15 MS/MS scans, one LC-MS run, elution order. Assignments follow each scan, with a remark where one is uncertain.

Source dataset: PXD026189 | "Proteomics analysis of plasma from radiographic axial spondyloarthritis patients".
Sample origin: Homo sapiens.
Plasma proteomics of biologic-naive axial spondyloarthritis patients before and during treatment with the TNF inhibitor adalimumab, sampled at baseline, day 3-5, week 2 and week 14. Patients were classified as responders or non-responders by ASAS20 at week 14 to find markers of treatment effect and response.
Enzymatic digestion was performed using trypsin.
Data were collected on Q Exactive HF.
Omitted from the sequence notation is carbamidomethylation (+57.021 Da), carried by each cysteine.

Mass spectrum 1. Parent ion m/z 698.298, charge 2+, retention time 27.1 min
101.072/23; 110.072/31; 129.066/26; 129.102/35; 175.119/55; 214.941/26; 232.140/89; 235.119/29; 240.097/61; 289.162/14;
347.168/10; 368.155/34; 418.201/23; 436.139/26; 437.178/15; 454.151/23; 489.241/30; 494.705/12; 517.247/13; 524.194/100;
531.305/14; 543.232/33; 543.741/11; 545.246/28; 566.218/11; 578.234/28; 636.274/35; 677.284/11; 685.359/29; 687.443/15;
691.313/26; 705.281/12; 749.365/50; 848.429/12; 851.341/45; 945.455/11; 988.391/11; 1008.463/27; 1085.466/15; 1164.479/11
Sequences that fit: {"EQ[Deamidated]Q[Deamidated]CVIM[Oxidation]AENR": "65%", "EQQ[Deamidated]CVIM[Oxidation]AENR at M+1": "25%"}
Deamidation and a 13C precursor both add about 1 Da.
Ions assigned (top candidate):
- 175.119: y1+
- 749.365: y6+
- 636.274: y5+
- 489.241: y4+
- 685.359: y6-CH4SO+
- 1008.463: y8+
- 418.201: y3+
- 289.162: y2+
- 848.429: y7+

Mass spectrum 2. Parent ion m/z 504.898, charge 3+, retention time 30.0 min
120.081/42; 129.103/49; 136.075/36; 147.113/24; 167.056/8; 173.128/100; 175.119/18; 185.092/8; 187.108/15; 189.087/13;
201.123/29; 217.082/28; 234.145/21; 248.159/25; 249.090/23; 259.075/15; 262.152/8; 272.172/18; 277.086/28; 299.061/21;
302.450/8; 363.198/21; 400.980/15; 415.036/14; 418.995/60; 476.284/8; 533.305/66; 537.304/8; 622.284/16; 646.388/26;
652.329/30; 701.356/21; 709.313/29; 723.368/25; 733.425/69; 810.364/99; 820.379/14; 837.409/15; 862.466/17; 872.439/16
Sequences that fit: {"VSEADSSNADW[Trp->Kynurenin]VTK": "40%"}
Ions assigned:
- 129.103: y1-H2O+
- 652.329: y5+
- 248.159: y2+
- 723.368: y6+
- 147.113: y1+
- 837.409: y7+
- 187.108: b2+
- 820.379: y7-NH3+
- 537.304: y4+

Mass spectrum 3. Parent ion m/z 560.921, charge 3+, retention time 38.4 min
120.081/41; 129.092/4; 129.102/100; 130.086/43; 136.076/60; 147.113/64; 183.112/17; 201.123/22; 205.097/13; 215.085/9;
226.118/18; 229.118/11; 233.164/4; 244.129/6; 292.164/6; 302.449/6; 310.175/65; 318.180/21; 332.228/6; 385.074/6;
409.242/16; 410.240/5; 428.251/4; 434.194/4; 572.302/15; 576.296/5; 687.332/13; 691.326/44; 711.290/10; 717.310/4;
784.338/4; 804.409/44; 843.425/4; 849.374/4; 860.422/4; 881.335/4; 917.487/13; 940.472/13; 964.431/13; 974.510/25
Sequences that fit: {"LDKACEPGVDYVYK plus an aluminium ion in place of three protons (+23.958 Da), site not determined": "90%"}
Ions assigned:
- 129.102: y1-H2O+
- 310.175: y2+
- 147.113: y1+
- 136.076: imm Y
- 130.086: y1-NH3+
- 201.123: a2+
- 409.242: y3+
- 572.302: y4+
- 964.431: y8+
- 229.118: b2+
- 711.290: y5+
- 244.129: internal DK
- 292.164: y2-H2O+
- 410.240: b4-H2O+
- 434.194: y7++
- 784.338: y13++
- 849.374: y7-H2O+
- 428.251: b4+

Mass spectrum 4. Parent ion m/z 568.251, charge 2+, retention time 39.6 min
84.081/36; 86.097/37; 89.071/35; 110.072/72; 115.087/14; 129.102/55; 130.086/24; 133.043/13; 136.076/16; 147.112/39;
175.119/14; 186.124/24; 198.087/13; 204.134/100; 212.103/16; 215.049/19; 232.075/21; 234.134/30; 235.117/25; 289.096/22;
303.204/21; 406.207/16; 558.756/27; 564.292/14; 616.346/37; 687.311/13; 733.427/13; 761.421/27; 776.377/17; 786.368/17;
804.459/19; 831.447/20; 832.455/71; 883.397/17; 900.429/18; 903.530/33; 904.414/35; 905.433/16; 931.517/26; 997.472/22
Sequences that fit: {"ACGACPLW[Oxidation]GK": "75%"}
Ions assigned:
- 204.134: y2+
- 129.102: y1-H2O+
- 147.112: y1+
- 86.097: imm L/I
- 616.346: y5+
- 84.081: imm K-NH3
- 186.124: y2-H2O+
- 130.086: y1-NH3+
- 289.096: b3+
- 232.075: b2+
- 776.377: y6+
- 406.207: y3+
- 133.043: imm C(cam)

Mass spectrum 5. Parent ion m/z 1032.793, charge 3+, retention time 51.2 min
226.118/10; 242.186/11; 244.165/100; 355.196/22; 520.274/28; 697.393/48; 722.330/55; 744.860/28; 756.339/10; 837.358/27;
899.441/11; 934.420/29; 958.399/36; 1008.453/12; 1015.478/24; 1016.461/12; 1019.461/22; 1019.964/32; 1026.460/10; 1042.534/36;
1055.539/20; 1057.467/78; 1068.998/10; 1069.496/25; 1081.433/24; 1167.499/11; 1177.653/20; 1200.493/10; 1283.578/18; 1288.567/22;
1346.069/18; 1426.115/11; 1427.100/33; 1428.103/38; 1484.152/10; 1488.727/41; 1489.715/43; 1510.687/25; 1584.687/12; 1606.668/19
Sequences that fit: {"KLYDYCDVPQCAAPSFDCGKPQVEPK plus an aluminium ion in place of three protons (+23.958 Da), site not determined": "40%"}
Ions assigned:
- 244.165: y2+
- 697.393: y6+
- 1488.727: y13+
- 1428.103: y24++
- 1042.534: y9+
- 1427.100: b24++
- 744.860: y13++
- 520.274: b4+
- 1081.433: b8+
- 355.196: y3-H2O+
- 1008.453: y18++
- 242.186: b2+
- 226.118: internal PQ
- 1200.493: b20++

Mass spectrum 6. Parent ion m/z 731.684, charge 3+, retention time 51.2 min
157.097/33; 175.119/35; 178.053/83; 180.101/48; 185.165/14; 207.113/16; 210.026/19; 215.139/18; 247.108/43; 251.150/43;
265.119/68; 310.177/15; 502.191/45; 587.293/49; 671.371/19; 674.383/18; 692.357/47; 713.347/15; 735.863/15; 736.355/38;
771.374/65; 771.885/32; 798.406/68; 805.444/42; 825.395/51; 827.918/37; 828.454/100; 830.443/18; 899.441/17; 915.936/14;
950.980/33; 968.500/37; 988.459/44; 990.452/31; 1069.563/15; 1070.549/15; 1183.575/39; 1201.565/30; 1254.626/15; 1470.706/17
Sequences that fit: {"EYSGTIASEANTYLNSKSTR at M+1": "55%"}
Ions assigned:
- 265.119: a2+
- 771.374: y14++
- 692.357: y6+
- 805.444: y7+
- 1183.575: y10+
- 968.500: y8+
- 827.918: y15++
- 175.119: y1+
- 1470.706: y13+
- 1069.563: y9+
- 735.863: y13++
- 1254.626: y11+

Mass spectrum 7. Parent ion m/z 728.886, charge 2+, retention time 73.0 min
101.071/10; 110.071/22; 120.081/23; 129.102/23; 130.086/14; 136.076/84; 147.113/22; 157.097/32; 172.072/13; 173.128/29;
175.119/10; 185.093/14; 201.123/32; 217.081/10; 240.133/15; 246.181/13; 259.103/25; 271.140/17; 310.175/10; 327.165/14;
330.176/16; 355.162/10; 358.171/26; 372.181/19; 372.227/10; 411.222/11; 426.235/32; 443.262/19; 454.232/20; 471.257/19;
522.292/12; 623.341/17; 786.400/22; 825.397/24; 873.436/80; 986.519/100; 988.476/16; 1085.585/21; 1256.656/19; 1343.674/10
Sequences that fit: {"LSGNVLSYTFQ[Deamidated]VK": "98%"}
Mods: deamidation on Q11 | Chemical formula: C67H105N15O21 | Matched intensity: 73% | Species: Homo sapiens
Ions assigned:
- 986.519: y8+
- 136.076: imm Y
- 873.436: y7+
- 201.123: b2+
- 173.128: a2+
- 358.171: internal SGNV
- 259.103: internal SGN
- 120.081: imm F
- 129.102: y1-H2O+
- 786.400: y6+
- 147.113: y1+
- 1085.585: y9+
- 454.232: b5-NH3+
- 1256.656: y11+
- 443.262: a5+
- 471.257: b5+
- 623.341: y5+
- 271.140: internal GNV
- 240.133: b3-H2O+
- 130.086: y1-NH3+
- 246.181: y2+
- 172.072: internal GN
- 522.292: y4+
- 355.162: b4-NH3+
- 1343.674: y12+

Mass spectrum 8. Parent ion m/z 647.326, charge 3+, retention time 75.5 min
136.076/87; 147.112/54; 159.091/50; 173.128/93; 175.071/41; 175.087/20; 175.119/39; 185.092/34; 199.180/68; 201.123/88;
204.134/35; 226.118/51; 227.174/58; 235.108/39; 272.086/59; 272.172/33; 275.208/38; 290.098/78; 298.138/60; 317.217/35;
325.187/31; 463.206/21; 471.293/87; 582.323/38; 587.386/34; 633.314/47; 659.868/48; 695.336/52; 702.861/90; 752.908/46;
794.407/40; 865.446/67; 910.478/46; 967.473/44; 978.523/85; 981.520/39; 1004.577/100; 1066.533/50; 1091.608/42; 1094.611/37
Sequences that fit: {"DSITTW[Oxidation]EILAVSMSDKK": "35%"}
Ions assigned:
- 702.861: y12-H2O++
- 978.523: y9+
- 865.446: y8+
- 298.138: b3-H2O+
- 147.112: y1+
- 695.336: y6+
- 159.091: imm W
- 1091.608: y10+
- 175.071: a2+
- 794.407: y7+
- 275.208: y2+

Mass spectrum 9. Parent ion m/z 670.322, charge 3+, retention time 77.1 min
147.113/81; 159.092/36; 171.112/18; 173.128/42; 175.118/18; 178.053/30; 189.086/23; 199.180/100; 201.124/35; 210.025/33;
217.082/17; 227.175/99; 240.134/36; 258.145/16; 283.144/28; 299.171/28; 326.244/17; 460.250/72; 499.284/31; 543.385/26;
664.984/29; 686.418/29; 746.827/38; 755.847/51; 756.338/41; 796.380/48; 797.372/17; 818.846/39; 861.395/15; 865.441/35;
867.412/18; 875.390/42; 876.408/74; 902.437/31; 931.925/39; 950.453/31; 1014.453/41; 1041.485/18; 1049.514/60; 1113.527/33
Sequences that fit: unidentified

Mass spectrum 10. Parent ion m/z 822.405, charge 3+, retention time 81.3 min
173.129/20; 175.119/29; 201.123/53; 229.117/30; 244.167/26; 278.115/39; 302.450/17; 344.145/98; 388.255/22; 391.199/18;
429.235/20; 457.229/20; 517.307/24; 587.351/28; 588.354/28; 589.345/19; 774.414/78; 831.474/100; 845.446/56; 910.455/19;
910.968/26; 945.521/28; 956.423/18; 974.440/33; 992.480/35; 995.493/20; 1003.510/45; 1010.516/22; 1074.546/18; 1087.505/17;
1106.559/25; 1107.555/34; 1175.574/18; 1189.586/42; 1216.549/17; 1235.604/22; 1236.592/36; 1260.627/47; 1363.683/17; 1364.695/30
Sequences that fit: {"VSN[Deamidated]GAGTMSVSLVADENPFAQGALK at M+1": "70%"}
Ions assigned:
- 831.474: y8+
- 1260.627: y12+
- 1189.586: y11+
- 588.354: y6+ 13C
- 945.521: y9+
- 587.351: y6+
- 388.255: y4+
- 1087.505: b12-H2O+

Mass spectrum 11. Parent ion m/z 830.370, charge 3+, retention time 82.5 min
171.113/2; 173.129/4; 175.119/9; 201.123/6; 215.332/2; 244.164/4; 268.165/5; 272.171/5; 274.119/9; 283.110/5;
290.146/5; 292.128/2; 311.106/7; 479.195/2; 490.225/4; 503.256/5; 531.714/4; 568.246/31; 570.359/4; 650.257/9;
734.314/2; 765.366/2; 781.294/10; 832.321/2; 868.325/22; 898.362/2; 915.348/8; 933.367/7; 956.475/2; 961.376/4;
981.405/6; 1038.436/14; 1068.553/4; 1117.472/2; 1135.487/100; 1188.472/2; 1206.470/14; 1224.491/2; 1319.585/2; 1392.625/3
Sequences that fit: {"AFMEMNSTMFDELTATYKSDR at M+1": "40%"}
Ions assigned:
- 1135.487: y19++
- 175.119: y1+
- 290.146: y2+
- 479.195: b4+

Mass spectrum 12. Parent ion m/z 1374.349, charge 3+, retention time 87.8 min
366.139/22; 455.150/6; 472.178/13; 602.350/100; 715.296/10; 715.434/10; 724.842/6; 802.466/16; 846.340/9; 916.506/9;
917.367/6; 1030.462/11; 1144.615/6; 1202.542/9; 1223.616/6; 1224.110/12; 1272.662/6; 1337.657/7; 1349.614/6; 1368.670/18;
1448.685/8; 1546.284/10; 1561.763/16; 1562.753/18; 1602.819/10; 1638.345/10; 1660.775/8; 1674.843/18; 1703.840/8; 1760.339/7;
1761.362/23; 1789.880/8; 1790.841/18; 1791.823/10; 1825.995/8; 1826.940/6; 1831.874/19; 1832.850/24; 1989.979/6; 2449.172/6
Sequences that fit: {"NNNEKDMALTAFVLISLQEAKDICEEQ[Deamidated]VNSLPGSITK": "90%", "NNNEKDMALTAFVLISLQEAKDICEEQVN[Deamidated]SLPGSITK": "5%"}
The peaks do not settle the modification site.
Mods: deamidation on Q27 | Chemical formula: C176H290N46O63S2 | Matched intensity: 75% | Species: Homo sapiens
Ions assigned (top candidate):
- 602.350: y6+
- 1761.362: y32++
- 1562.753: y14+
- 1790.841: y16+
- 1368.670: p-NH3+++
- 1674.843: b15+
- 1561.763: b14+
- 802.466: y8+
- 472.178: b4+
- 1224.110: y22++
- 1030.462: b9+
- 1602.819: y29++
- 1546.284: y28++
- 1638.345: y30++
- 715.296: b6+
- 715.434: y7+
- 916.506: y9+
- 846.340: b7+
- 1202.542: b11+
- 1448.685: b13+
- 1760.339: b31++
- 917.367: b8+
- 1223.616: b22++
- 724.842: b13++
- 1349.614: b12+
- 455.150: b4-NH3+
- 1989.979: y18+
- 1144.615: y11+

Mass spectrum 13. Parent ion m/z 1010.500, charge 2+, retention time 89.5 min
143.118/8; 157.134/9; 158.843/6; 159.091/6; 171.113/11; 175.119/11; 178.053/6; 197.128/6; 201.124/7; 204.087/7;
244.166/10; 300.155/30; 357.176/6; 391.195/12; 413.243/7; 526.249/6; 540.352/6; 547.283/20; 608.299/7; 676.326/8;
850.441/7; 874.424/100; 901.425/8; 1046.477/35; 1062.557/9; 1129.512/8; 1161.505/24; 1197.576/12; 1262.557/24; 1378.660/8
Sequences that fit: {"ASILIM[Oxidation]LTDGDPTEGVTDR": "90%"}
Mods: oxidation on M6 | Chemical formula: C84H142N22O33S | Matched intensity: 59% | Species: Homo sapiens
Ions assigned:
- 874.424: y8+
- 1046.477: y10+
- 1262.557: y12+
- 1161.505: y11+
- 547.283: y5+
- 391.195: y3+
- 175.119: y1+
- 244.166: a3+
- 676.326: y6+
- 201.124: internal SI

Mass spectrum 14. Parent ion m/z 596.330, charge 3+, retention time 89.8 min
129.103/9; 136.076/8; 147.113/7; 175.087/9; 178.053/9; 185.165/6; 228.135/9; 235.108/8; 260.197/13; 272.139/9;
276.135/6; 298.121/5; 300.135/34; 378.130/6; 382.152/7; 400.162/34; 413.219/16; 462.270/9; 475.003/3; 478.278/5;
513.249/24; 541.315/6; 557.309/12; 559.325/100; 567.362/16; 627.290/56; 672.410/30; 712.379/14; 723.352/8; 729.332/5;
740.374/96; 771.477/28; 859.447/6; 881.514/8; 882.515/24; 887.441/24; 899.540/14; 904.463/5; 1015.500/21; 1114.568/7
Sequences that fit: not identified

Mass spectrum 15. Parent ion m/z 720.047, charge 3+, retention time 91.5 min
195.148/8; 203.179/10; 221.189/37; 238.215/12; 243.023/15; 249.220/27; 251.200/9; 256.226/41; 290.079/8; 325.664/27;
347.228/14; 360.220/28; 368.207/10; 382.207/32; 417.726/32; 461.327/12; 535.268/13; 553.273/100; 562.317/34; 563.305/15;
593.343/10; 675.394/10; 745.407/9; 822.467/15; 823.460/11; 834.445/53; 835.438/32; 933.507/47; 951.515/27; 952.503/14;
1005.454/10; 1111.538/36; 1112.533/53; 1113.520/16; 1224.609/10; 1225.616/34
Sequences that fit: {"HSITNPLAVLCEFISQSIK at M+1": "45%", "HSITNPLAVLCEFISQ[Deamidated]SIK": "20%"}
Deamidation and a 13C precursor both add about 1 Da.
Ions assigned (top candidate):
- 553.273: b5+
- 834.445: b8+
- 1112.533: y9+ 13C
- 933.507: b9+
- 1111.538: y9+
- 1225.616: y10+ 13C
- 562.317: y5+
- 382.207: b7++
- 417.726: b8++
- 325.664: b6++
- 951.515: y8+
- 822.467: y7+
- 347.228: y3+
- 1224.609: y10+
- 675.394: y6+
- 290.079: internal CE